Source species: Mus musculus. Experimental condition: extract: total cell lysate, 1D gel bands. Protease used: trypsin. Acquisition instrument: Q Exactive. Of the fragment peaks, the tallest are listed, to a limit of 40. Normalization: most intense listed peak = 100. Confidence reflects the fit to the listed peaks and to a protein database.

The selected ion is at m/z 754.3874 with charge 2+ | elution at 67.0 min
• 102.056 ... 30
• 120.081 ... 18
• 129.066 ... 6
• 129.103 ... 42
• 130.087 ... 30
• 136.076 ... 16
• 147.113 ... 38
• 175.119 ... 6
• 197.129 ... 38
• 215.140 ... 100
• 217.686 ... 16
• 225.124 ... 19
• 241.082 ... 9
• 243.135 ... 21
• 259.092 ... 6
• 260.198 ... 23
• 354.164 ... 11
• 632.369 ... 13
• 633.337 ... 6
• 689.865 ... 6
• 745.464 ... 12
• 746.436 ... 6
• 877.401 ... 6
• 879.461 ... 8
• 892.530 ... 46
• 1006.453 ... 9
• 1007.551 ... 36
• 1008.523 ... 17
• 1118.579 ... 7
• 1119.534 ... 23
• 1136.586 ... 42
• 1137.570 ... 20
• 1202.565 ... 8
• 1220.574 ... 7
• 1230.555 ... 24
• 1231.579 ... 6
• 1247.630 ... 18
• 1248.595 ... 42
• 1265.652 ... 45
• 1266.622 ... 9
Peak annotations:
| m/z | ion |
|---|---|
| 102.056 | a1 |
| 120.081 | imm(F) |
| 129.103 | y1-H2O |
| 130.087 | y1-NH3 |
| 147.113 | y1 |
| 215.140 | a2 |
| 225.124 | b2-H2O |
| 241.082 | EE-H2O internal |
| 243.135 | b2 |
| 259.092 | EE internal |
| 260.198 | y2 |
| 354.164 | b3-H2O |
| 632.369 | y5 |
| 689.865 | y11 2+ |
| 745.464 | y6 |
| 892.530 | y7 |
| 1007.551 | y8 |
| 1118.579 | y9-H2O |
| 1119.534 | b9 |
| 1136.586 | y9 |
| 1220.574 | a10 |
| 1230.555 | b10-H2O |
| 1247.630 | y10-H2O |
| 1248.595 | b10 |
| 1265.652 | y10 |
Rank 1: ELEEDFIRSELK
Confidence in the match: 0.99
Modifications: none
Theoretical neutral mass: 1506.7566 Da
Mass error: +2.4 ppm
Intensity explained: 79%
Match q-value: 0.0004
From protein: Coactosin-like protein (Cotl1, Q9CQI6)
Residues: 119-130
Protein's organism: Mus musculus
Observed mass: 1506.760 Da
Residues whose order the peaks leave open: R8-S9